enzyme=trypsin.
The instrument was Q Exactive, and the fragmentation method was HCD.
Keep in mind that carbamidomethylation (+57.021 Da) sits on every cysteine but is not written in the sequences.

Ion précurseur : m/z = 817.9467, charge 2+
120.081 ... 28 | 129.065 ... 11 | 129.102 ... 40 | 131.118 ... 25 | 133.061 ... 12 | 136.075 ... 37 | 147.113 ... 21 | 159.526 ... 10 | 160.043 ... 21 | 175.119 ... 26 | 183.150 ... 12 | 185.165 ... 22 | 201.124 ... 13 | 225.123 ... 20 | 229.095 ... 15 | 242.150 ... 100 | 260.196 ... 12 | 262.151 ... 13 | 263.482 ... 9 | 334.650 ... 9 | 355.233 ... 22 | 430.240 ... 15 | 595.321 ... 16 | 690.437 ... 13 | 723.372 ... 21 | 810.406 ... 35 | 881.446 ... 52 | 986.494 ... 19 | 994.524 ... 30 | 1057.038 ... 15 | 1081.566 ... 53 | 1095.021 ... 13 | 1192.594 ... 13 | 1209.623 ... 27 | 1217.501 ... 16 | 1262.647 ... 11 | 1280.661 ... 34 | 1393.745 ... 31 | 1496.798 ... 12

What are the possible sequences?
LQLAQSLASGAAYVSR [high]

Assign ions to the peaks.
242.150: b2 | 1081.566: y11 | 881.446: y9 | 136.075: immonium Y | 810.406: y8 | 1280.661: y13 | 1393.745: y14 | 994.524: y10 | 1209.623: y12 | 175.119: y1 | 355.233: b3 | 723.372: y7 | 225.123: b2-NH3 | 595.321: y5 | 262.151: y2 | 1192.594: y12-NH3 | 201.124: int SL | 1262.647: y13-H2O | 129.065: int GA

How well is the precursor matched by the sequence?
The mass error is 0.0 ppm, as the calculated m/z is 817.9467.

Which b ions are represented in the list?
b2 and b3.